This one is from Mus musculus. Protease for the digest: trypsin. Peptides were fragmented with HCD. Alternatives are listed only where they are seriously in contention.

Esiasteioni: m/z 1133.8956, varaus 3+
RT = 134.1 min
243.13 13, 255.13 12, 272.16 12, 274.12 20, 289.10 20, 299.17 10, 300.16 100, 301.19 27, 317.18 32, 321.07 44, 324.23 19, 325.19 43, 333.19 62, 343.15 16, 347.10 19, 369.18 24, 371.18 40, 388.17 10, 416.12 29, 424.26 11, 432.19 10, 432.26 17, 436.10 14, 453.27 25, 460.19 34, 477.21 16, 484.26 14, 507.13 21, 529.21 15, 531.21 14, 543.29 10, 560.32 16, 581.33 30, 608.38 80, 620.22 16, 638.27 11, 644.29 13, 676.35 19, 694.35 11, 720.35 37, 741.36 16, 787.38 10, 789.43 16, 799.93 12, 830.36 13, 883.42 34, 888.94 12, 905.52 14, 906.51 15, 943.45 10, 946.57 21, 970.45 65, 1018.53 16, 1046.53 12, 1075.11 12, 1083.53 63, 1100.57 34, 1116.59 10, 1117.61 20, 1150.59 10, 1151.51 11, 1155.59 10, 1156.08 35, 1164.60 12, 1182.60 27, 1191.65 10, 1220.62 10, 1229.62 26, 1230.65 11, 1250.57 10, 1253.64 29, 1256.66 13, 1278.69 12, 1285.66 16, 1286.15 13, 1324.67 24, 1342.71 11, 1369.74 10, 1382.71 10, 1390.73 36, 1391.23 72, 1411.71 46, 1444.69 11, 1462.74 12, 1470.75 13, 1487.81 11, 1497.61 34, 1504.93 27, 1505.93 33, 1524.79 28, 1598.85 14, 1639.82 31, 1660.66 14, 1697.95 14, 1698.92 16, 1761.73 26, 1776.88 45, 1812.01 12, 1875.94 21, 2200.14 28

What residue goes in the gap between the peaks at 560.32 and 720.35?
Taking the difference yields 160.03, in agreement with cysteine (C) with carbamidomethylation, residue mass 160.03.

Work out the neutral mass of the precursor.
3398.665 Da, obtained as 3 × (m/z − 1.00728).

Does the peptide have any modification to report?
Yes - carbamidomethylation on C4, carbamidomethylation on C5 and carbamidomethylation on C25.

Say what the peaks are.
300.16  b3
1391.23  y24(2+)+i
970.45  y7
1083.53  y8
333.19  y2
1411.71  y12
1776.88  y15
321.07  C(+57.02)C(+57.02) internal
325.19  PNI internal
371.18  C(+57.02)PL internal
720.35  y5
1390.73  y24(2+)
1156.08  y20-17(2+)
460.19  b4
1100.57  y19(2+)
883.42  y6
1639.82  y14
581.33  PLLEQ internal
1253.64  y10
1524.79  y13
2200.14  y19
1182.60  y9
453.27  PLLE internal
1324.67  y11
1875.94  y16
289.10  C(+57.02)Q internal
274.12  LC(+57.02) internal
676.35  PNIVHD internal
324.23  PLL internal
432.26  y3
620.22  b5
1285.66  y22(2+)
477.21  y7-17(2+)
560.32  y4
484.26  C(+57.02)PLL internal
531.21  LC(+57.02)C(+57.02)P internal
243.13  LE internal
1470.75  y25(2+)
830.36  b7
888.94  y15(2+)
1164.60  y20(2+)
272.16  a3
424.26  PNIV internal
1155.59  y20-18(2+)
1220.62  y21-17(2+)
543.29  y4-17
432.19  a4
388.17  C(+57.02)QV internal

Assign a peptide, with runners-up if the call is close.
DALC(+57.02)C(+57.02)PLLEQPNIVHDLSAAVLSYC(+57.02)QVWK
Match confidence: 99%

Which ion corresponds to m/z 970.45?
The ion y7 accounts for m/z 970.45: the last 7 residues (SYCQVWK), charge 1+.

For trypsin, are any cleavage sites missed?
No.

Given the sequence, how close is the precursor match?
m/z calculated: 1133.8893. Resulting error: +5.5 ppm.

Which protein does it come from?
Proteasome assembly chaperone 1 (Psmg1, Q9JK23), residues 200 to 228.